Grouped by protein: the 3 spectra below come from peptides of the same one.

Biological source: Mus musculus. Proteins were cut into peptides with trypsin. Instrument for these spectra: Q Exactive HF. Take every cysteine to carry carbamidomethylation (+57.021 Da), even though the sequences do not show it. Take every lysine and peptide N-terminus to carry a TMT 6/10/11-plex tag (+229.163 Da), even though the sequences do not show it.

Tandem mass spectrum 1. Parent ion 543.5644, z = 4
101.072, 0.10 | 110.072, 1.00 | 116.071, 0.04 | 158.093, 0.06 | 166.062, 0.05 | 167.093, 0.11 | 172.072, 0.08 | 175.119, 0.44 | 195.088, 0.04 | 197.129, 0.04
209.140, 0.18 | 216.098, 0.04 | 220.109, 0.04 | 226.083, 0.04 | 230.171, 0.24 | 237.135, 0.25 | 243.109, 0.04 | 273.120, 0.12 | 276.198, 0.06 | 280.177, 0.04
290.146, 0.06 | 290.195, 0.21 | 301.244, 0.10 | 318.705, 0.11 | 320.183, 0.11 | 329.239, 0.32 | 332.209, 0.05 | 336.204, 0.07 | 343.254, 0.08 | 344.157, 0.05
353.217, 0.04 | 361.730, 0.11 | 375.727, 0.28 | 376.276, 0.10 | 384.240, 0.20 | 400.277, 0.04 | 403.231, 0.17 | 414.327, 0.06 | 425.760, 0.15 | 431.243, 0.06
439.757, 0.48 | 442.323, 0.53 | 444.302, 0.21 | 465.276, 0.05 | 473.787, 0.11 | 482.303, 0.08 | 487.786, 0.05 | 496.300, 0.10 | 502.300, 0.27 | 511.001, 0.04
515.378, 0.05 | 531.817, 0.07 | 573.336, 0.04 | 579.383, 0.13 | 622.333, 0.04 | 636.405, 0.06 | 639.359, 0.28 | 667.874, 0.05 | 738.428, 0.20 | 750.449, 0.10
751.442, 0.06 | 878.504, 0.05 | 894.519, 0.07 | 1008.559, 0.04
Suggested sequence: VIHGNQIATNGVVHVIDR
Reliability: 99%
Runners-up: none
Peak identities: 175.119 y1, 290.146 y2, 403.231 y3, 502.300 y4, 639.359 y5, 320.183 y5(2+), 738.428 y6, 894.519 y8, 1008.559 y9, 329.239 b1, 442.323 b2, 579.383 b3, 290.195 b3(2+), 636.405 b4, 318.705 b4(2+), 750.449 b5, 375.727 b5(2+), 878.504 b6, 439.757 b6(2+), 496.300 b7(2+), 531.817 b8(2+), 667.874 b11(2+), 158.093 y1-NH3, 273.120 y2-NH3, 622.333 y5-NH3, 431.243 b6-NH3(2+), 487.786 b7-NH3(2+), 573.336 b9-H2O(2+), 301.244 a1, 414.327 a2, 167.093 internal-HG-CO, 172.072 internal-GN, 195.088 internal-HG, 209.140 internal-VH-CO, 216.098 internal-TN, 237.135 internal-VH, 243.109 internal-NQ, 336.204 internal-VVH, 344.157 internal-ATNG, 101.072 imm Q, 110.072 imm H, 230.171 tag ion

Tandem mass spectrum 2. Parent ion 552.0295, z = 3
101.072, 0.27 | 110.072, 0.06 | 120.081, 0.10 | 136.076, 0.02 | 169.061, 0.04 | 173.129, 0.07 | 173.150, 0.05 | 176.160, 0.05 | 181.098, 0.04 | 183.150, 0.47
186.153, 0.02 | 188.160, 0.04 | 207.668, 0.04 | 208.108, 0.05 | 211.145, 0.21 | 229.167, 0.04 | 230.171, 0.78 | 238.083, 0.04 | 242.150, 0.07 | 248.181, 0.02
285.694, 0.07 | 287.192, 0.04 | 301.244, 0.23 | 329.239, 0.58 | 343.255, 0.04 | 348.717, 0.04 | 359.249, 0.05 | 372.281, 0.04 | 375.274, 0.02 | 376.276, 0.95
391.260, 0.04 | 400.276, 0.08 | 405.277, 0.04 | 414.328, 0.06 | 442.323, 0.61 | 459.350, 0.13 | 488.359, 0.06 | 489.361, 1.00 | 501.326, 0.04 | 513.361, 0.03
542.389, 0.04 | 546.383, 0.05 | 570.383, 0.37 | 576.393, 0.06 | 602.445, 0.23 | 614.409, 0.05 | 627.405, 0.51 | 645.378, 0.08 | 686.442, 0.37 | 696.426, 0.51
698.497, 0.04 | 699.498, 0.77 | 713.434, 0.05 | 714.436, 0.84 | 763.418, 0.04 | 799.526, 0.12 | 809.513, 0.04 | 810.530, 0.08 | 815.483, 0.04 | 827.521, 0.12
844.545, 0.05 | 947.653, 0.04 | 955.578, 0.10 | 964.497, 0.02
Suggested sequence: VIQGSLQPIIK
Reliability: 99%
Runners-up: none
Peak identities: 376.276 y1, 489.361 y2, 602.445 y3, 699.498 y4, 329.239 b1, 442.323 b2, 570.383 b3, 627.405 b4, 714.436 b5, 827.521 b6, 955.578 b7, 359.249 y1-NH3, 810.530 y5-NH3, 696.426 b5-H2O, 809.513 b6-H2O, 301.244 a1, 414.328 a2, 542.389 a3, 686.442 a5, 799.526 a6, 183.150 internal-PI-CO, 211.145 internal-PI, 242.150 internal-IQ, 101.072 imm Q, 230.171 tag ion
Further peaks fit a co-eluting peptide: GITFDSGGISIK [z=3] - 400.276 b2, 501.326 b3, 576.393 y3, 763.418 b5, 964.497 b8

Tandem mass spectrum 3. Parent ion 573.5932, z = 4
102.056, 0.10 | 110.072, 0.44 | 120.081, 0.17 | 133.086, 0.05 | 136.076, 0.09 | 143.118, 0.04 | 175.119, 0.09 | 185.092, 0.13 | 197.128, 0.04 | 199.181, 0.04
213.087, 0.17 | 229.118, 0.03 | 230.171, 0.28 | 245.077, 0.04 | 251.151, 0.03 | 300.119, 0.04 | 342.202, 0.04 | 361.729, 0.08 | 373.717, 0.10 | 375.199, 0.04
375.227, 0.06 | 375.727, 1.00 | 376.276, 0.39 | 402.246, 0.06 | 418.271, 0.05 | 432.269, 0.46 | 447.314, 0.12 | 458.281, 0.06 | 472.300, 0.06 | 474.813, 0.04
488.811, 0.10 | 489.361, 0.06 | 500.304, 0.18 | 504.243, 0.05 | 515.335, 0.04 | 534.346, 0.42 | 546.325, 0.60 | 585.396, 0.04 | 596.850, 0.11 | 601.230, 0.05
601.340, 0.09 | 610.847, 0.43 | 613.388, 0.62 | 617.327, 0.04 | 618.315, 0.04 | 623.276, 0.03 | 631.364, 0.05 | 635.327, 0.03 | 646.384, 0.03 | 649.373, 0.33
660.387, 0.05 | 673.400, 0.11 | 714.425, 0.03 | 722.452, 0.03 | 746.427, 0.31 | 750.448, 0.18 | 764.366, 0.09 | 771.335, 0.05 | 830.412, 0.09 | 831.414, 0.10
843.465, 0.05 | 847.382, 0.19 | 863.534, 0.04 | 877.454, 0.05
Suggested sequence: NGVIHLIDEVLIPDSAK
Reliability: 99%
Runners-up: none
Peak identities: 376.276 y1, 447.314 y2, 534.346 y3, 649.373 y4, 746.427 y5, 373.717 y5(2+), 500.304 b3, 613.388 b4, 750.448 b5, 375.727 b5(2+), 863.534 b6, 432.269 b6(2+), 488.811 b7(2+), 546.325 b8(2+), 610.847 b9(2+), 660.387 b10(2+), 631.364 y4-H2O, 585.396 a4, 722.452 a5, 185.092 internal-PD-CO, 213.087 internal-PD, 229.118 internal-ID, 245.077 internal-DE, 251.151 internal-IH, 300.119 internal-PDS, 342.202 internal-LID, 102.056 imm E, 110.072 imm H, 230.171 tag ion

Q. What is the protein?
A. Periostin (Postn, Q62009).

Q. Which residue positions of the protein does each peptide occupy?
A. VIHGNQIATNGVVHVIDR (213-230), NGVIHLIDEVLIPDSAK (357-373), VIQGSLQPIIK (686-696).

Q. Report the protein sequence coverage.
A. 46 of 838 residues; coverage 5%.